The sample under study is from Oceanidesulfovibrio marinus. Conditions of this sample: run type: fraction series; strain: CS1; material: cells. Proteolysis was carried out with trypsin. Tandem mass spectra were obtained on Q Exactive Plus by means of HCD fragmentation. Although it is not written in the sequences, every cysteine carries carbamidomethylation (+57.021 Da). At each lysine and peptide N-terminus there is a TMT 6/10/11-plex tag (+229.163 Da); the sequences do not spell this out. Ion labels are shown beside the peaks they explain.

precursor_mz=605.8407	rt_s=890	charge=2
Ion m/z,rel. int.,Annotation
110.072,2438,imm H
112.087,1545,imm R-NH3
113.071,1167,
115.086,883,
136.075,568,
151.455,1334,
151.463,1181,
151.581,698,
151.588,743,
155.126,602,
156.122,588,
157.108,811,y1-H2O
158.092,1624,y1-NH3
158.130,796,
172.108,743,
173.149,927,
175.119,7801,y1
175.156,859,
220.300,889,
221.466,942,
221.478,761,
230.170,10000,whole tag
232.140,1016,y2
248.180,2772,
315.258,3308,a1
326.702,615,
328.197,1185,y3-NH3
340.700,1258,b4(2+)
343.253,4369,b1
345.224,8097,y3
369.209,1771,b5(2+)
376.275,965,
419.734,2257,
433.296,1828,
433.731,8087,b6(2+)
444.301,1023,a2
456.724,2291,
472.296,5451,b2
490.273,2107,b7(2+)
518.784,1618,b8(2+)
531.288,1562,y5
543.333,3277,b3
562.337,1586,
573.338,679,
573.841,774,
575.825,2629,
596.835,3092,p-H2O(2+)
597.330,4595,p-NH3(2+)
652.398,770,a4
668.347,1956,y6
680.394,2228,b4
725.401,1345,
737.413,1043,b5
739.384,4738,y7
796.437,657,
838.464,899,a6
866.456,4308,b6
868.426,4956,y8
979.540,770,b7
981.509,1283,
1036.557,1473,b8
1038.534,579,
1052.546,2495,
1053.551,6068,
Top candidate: IEAHGELGR
Conf.: 99%
Could also be: -
PTMs: only the fixed ones; Calculated monoisotopic mass: 1209.6669 Da; Precursor mass error: -0.0 ppm; Matched intensity: 70%; Source protein: Ferrous iron transport protein A (DQK91_19655, A0A6P1ZES1); Protein positions: 22-30; Protein's organism: Oceanidesulfovibrio marinus; Order not fixed by the main ion series: none